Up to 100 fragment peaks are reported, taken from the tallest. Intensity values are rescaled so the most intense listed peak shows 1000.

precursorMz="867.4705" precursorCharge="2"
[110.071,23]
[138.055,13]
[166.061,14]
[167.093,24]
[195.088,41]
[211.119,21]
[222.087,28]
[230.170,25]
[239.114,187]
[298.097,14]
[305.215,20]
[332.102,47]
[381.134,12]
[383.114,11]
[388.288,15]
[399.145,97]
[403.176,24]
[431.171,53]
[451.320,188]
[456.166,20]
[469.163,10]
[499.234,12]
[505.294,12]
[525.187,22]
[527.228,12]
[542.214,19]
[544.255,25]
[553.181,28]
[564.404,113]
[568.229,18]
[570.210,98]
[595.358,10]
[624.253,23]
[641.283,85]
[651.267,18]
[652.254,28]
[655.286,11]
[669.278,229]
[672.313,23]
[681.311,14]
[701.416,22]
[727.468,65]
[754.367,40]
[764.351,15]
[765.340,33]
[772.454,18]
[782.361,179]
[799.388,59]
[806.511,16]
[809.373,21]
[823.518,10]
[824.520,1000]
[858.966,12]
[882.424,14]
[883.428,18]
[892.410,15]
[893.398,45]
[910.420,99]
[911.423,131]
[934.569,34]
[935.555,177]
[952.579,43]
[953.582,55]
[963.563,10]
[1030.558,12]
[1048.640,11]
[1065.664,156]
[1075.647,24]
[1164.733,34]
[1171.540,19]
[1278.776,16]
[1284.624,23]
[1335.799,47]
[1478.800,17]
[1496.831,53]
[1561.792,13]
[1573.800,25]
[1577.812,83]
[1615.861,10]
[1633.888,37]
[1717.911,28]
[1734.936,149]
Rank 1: THC(cam)GNVLQPYLK(tmtpro)
Confidence: confident
Molecular formula: C71[13C]7H125N19[15N]2O21S
Monoisotopic mass: 1732.9255 Da
Error: +0.5 ppm
Matched intensity: 73%
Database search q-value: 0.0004
Taxon: Rattus norvegicus
Observed mass: 1732.926 Da
Assignments: 824.520 (y4), 669.278 (b6), 451.320 (y1), 239.114 (b2), 782.361 (b7), 935.555 (y5-NH3), 1065.664 (y6), 564.404 (y2), 910.420 (b8), 570.210 (b5), 399.145 (b3), 641.283 (a6), 727.468 (y3), 431.171 (int. C(cam)GNV), 1335.799 (y9), 332.102 (int. C(cam)GN), 893.398 (b8-NH3), 952.579 (y5), 754.367 (a7), 1164.733 (y7), 765.340 (b7-NH3), 553.181 (b5-NH3), 652.254 (b6-NH3), 110.071 (imm. H), 211.119 (a2), 456.166 (b4), 305.215 (whole tag), 542.214 (a5), 651.267 (b6-H2O), 1478.800 (y10-NH3), 806.511 (y4-H2O), 1278.776 (y8), 764.351 (b7-H2O), 892.410 (b8-H2O), 298.097 (int. HC(cam)), 882.424 (a8), 381.134 (b3-H2O), 1048.640 (y6-NH3), 1615.861 (y11-NH3), 469.163 (int. HC(cam)GN)

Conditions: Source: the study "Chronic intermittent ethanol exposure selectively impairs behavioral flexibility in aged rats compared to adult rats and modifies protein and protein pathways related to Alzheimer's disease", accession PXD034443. Sample organism: Rattus norvegicus. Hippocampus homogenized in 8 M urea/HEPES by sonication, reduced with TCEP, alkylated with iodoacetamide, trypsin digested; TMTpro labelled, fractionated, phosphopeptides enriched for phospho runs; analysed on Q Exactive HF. The sample: material: hippocampus; time: young adult (8 weeks old at start); tmt mix: ethanol gavage and water gavage rats; fraction: 3. Proteins were proteolysed with trypsin. The data come from Q Exactive HF.